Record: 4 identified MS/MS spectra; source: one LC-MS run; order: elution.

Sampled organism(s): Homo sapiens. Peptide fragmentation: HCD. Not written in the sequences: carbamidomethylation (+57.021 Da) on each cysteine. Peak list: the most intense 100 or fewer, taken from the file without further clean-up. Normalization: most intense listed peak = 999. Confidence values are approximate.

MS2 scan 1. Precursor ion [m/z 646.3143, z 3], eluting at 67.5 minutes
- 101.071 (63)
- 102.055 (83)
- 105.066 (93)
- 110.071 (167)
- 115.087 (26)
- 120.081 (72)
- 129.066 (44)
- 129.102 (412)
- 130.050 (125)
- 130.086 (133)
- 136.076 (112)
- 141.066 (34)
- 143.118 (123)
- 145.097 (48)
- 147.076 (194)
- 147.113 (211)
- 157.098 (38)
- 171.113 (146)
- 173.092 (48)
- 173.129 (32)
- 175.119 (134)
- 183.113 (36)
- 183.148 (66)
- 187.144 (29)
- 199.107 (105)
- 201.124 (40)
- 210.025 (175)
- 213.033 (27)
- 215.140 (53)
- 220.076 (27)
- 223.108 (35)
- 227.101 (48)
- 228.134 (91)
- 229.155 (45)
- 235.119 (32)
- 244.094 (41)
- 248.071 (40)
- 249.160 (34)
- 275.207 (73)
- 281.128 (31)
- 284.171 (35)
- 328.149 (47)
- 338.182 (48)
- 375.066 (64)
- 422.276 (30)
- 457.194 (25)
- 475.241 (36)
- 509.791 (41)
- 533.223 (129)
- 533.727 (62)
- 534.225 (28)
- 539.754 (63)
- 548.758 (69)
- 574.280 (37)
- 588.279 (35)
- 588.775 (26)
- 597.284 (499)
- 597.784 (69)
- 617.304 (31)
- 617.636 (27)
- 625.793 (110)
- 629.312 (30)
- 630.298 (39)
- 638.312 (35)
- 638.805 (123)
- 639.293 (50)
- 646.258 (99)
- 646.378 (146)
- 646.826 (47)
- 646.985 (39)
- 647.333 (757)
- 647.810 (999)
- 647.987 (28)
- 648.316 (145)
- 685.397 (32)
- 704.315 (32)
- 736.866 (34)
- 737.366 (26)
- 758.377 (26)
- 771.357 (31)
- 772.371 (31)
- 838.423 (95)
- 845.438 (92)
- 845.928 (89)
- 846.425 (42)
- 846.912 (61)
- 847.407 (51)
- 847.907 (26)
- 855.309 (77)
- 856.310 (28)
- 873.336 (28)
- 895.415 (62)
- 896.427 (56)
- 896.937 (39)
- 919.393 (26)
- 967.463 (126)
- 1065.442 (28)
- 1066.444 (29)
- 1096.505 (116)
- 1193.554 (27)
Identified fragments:
597.28  y_9²⁺
129.10  y_1-H2O
147.11  y_1
130.09  y_1-NH3
967.46  y_7
638.81  y_10-H2O²⁺
1096.51  y_8
838.42  y_6
102.06  E immonium
275.21  y_2
120.08  F immonium
548.76  y_8²⁺
597.78  y_9²⁺ 13C
539.75  y_8-H2O²⁺
101.07  Q immonium
639.29  y_10-NH3²⁺
328.15  internal TPE
588.28  y_9-H2O²⁺
422.28  y_3
1193.55  y_9
588.78  y_9-H2O²⁺ 13C
457.19  internal TPEE
Peptide: [Carbamyl]-AKADTLTPEECQQFKK (0.90)
Modifications: carbamylation on the N-terminus
From protein: Septin-7 (SEPTIN7, Q16181)

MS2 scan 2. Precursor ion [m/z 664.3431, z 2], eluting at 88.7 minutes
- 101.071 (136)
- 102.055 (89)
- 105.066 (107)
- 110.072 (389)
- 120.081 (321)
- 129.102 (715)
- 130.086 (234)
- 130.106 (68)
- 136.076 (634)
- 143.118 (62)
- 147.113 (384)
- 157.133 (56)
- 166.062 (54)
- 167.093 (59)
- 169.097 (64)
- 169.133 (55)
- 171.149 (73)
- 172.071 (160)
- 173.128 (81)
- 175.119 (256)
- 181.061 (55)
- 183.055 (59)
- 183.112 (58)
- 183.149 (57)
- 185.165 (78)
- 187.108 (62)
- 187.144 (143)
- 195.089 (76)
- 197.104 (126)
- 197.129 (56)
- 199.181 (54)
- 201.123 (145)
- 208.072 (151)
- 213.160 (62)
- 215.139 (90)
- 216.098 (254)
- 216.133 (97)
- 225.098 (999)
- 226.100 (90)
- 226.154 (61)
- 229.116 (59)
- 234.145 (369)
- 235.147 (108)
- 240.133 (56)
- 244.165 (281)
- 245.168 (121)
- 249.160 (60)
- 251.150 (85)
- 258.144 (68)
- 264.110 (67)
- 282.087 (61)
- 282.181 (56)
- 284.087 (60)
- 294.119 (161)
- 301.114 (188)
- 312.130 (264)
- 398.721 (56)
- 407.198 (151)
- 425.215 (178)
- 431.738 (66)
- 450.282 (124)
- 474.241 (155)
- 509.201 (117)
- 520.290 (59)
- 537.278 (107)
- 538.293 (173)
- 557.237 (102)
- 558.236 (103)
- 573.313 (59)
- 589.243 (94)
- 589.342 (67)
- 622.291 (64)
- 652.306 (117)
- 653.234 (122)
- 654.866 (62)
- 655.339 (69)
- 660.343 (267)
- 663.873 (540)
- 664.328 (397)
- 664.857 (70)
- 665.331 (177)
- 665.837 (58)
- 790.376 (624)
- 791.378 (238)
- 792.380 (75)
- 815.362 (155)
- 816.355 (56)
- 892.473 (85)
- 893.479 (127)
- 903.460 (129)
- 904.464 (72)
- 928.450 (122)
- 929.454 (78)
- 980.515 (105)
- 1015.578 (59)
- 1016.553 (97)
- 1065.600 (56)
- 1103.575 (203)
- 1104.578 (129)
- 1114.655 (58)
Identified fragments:
225.10  b_2
129.10  y_1-H2O
790.38  y_7
110.07  H immonium
147.11  y_1
234.15  y_2
312.13  b_3
791.38  y_7 13C
130.09  y_1-NH3
1103.58  y_10
425.22  b_4
538.29  b_5
294.12  b_3-H2O
903.46  y_8
1104.58  y_10 13C
197.10  a_2
509.20  y_4
235.15  y_2 13C
557.24  internal PALCD
216.13  y_2-H2O
1016.55  y_9
226.10  b_2 13C
792.38  y_7 13C2
904.46  y_8 13C
130.11  y_1-H2O 13C
622.29  y_5
520.29  b_5-H2O
282.18  internal LPA
Peptide: SHSLLPALCDSK (0.90)
Modifications: only the fixed ones
From protein: DNA repair nuclease/redox regulator APEX1 (APEX1, P27695)

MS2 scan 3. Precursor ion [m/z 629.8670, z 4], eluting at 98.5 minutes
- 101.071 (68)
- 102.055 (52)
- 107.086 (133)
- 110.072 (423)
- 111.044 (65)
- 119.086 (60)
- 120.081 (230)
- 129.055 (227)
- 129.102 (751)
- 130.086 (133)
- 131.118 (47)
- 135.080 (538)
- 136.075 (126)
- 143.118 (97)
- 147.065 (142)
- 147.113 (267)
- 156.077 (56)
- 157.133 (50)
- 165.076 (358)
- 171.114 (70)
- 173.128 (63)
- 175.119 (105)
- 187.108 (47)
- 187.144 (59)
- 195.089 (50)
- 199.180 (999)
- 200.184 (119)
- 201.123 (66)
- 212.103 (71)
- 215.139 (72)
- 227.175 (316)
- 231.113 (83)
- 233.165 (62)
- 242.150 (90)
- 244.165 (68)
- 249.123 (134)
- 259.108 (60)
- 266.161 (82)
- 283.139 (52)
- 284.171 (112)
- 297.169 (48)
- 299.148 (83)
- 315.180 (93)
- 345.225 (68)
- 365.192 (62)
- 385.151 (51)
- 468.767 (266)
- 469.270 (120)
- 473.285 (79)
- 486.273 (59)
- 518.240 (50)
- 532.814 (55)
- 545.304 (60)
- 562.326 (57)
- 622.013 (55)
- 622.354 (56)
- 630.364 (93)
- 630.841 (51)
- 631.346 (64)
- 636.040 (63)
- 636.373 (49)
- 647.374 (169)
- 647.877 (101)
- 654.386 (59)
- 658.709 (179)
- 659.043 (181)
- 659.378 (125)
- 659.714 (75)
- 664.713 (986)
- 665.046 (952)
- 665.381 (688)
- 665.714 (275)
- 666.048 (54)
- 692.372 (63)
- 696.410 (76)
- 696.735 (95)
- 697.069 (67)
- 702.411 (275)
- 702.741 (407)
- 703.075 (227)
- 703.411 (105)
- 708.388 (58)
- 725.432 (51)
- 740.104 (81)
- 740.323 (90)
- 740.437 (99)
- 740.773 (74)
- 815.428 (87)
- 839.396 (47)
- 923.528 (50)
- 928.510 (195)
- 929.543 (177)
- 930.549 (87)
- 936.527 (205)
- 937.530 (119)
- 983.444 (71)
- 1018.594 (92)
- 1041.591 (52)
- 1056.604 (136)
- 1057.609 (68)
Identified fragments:
664.71  y_18³⁺
665.05  y_18³⁺ 13C
129.10  y_1-H2O
665.38  y_18³⁺ 13C2
110.07  H immonium
702.74  y_19³⁺ 13C
665.71  y_18³⁺ 13C3
702.41  y_19³⁺
147.11  y_1
468.77  y_9²⁺
703.08  y_19³⁺ 13C2
936.53  y_9
130.09  y_1-NH3
469.27  y_9²⁺ 13C
937.53  y_9 13C
284.17  y_2
703.41  y_19³⁺ 13C3
740.44  y_20³⁺ 13C
266.16  y_2-H2O
740.10  y_20³⁺
696.41  b_6-NH3
740.77  y_20³⁺ 13C2
532.81  y_10²⁺
283.14  internal PNA
102.06  E immonium
725.43  y_7
923.53  b_8-H2O
Peptide: [Carbamyl]-VRILSTIDRELLKPNASVALHK (0.90)
Modifications: carbamylation on the N-terminus
From protein: 26S proteasome regulatory subunit 6B (PSMC4, P43686)

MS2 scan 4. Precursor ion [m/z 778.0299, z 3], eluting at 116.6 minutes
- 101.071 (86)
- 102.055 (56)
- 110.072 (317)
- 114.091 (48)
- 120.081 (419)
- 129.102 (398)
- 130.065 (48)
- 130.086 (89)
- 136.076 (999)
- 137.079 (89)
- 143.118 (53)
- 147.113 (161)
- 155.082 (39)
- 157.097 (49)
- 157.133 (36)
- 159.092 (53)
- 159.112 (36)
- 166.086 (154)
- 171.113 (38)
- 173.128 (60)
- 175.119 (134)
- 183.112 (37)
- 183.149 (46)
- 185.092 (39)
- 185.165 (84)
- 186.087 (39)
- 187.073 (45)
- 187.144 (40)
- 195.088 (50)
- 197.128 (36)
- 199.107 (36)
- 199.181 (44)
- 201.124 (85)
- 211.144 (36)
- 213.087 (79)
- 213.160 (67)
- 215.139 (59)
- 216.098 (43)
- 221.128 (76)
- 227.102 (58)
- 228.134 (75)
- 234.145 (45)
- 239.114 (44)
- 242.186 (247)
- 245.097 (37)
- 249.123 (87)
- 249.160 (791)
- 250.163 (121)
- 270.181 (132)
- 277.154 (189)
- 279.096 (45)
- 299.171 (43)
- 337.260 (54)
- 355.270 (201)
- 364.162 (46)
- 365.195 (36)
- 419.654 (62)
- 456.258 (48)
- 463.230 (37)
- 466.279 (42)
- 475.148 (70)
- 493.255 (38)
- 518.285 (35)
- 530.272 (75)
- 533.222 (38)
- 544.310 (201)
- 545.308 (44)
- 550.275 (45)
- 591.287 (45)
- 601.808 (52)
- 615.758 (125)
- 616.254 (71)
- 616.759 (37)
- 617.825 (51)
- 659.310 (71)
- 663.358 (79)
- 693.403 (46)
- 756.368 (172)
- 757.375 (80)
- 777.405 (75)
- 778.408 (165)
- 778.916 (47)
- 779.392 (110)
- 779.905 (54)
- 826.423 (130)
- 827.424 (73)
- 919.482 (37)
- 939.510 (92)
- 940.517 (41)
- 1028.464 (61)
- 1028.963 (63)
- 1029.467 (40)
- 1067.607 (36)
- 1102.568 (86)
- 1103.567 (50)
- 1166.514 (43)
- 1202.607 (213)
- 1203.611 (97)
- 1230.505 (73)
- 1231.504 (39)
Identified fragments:
136.08  Y immonium
249.16  a_2
120.08  F immonium
129.10  internal VG-CO
110.07  H immonium
277.15  b_2
756.37  y_7
166.09  y_1
826.42  b_8
615.76  y_11²⁺
250.16  a_2 13C
939.51  b_9
137.08  Y immonium 13C
1102.57  b_10
757.38  y_7 13C
213.09  internal PD
228.13  internal NL
530.27  y_5
1230.51  y_11
827.42  b_8 13C
616.25  y_11²⁺ 13C
659.31  y_6
475.15  internal PDM[Oxidation]D
1028.96  y_19²⁺ 13C
1028.46  y_19²⁺
227.10  internal PE
102.06  E immonium
143.12  internal LG-CO
195.09  internal GH
1103.57  b_10 13C
157.10  internal VG
364.16  internal PEH
591.29  internal PEHVGA
299.17  internal IAN
1166.51  y_11-CH4SO
940.52  b_9 13C
1029.47  y_19²⁺ 13C2
185.09  internal PD-CO
1231.50  y_11 13C
186.09  internal AN
171.11  internal LG
463.23  internal PEHV
616.76  y_11²⁺ 13C2
199.11  internal PE-CO
365.20  internal LGHG
Peptide: YIANLGHGLYPDM[Oxidation]DPEHVGAF (0.99)
Modifications: oxidation on M13
From protein: Uroporphyrinogen decarboxylase (UROD, P06132)